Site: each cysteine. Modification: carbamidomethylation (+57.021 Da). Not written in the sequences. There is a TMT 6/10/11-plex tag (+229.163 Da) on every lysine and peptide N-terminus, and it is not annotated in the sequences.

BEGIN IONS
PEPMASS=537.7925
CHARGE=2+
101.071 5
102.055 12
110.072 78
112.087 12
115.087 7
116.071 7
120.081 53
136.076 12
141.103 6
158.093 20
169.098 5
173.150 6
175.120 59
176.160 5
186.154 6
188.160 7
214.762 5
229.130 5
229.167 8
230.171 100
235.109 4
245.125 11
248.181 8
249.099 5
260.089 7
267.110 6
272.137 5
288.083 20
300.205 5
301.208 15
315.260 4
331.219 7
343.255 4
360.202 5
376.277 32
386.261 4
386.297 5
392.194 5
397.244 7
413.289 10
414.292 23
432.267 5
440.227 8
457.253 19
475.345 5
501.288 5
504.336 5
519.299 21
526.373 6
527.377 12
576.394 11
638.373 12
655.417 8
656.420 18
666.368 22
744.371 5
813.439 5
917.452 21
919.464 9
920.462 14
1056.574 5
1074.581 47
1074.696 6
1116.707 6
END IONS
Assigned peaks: y1 = 175.12 | y6 = 744.37 | b1 = 331.22 | b2 = 432.27 | b3 = 519.30 | b4 = 666.37 | b5 = 813.44 | y1-NH3 = 158.09 | y2-NH3 = 245.13 | y3-NH3 = 392.19 | b3-H2O = 501.29 | a4 = 638.37 | precursor = 1074.58 | imm. R-NH3 = 112.09 | imm. F = 120.08 | tag ion = 230.17
First choice: TTSFFSR 98%
Modifications: only the fixed ones
Molecular formula: C46[13C]4H76N11[15N]O14
Matched intensity: 44%
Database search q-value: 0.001
Observed mass: 1073.570 Da
Stretches of unproven order: none

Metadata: Sample organism: Homo sapiens. The sample: strain: iPSC line with NKX2-1 GFP and SFTPC tdTomato reporters; material: iPSC-derived alveolar epithelial type 2 cells; genotype: doxycycline-inducible KRAS G12D in AAVS1; extract: whole proteome; tmt mix: doxycycline vs vehicle. Digest: trypsin. Data acquired on Q Exactive HF-X. Fragments with a clear isotope pattern were recalculated as singly charged ions.